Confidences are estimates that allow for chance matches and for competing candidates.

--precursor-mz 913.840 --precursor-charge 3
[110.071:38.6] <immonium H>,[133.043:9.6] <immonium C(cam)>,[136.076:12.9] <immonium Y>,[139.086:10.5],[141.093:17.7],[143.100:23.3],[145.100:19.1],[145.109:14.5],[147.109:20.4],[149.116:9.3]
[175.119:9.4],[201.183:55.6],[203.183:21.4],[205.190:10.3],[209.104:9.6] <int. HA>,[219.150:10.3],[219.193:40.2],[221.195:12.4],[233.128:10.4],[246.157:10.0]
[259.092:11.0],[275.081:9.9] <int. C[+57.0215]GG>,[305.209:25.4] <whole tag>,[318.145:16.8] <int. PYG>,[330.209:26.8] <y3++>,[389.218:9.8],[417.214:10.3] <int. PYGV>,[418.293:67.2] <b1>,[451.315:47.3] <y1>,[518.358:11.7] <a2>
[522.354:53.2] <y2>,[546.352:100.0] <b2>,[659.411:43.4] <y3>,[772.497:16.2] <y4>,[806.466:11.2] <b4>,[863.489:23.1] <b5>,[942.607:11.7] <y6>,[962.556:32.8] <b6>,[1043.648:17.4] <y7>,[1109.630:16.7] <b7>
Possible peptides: {"[+304.2054]-LQPYGVFVDC[+57.0215]GGVTGLLHAK[+304.2054]": "almost certain, 99%"}
Modifications: an iTRAQ 8-plex tag on the N-terminus, carbamidomethylation on C10 and an iTRAQ 8-plex tag on K20 | Formula: C111[13C]14H199N31[15N]2O33S | Organism: Microcystis aeruginosa | Neutral mass: 2738.498 Da | Order not shown by the fragments: P3-Y4, V8-V13, G15-L16

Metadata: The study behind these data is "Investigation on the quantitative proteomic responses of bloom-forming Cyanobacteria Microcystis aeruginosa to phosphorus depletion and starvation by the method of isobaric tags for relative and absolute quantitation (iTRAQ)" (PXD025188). organism=Microcystis aeruginosa. For digestion, trypsin was used. Recorded with HCD fragmentation (instrument: Q Exactive HF).